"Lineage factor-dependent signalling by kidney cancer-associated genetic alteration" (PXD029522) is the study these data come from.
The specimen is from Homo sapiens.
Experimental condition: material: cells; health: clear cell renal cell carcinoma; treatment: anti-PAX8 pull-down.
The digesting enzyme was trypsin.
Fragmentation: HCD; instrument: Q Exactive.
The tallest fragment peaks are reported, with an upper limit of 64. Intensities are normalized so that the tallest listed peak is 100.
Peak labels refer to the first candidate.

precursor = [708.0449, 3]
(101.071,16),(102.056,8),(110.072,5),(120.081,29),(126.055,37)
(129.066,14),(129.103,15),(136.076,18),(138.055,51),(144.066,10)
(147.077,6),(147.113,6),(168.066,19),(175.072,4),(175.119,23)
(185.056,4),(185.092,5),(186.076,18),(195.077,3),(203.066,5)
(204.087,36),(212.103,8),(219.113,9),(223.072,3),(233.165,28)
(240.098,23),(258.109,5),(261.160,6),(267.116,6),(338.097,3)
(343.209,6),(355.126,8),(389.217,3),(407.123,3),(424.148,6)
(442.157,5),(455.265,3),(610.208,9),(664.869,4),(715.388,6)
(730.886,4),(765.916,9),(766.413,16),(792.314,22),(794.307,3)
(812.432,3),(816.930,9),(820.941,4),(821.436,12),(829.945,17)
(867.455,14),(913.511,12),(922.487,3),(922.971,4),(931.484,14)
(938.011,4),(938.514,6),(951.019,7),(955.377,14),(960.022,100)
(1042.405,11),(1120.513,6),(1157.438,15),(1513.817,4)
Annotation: none
Sequence: no confident match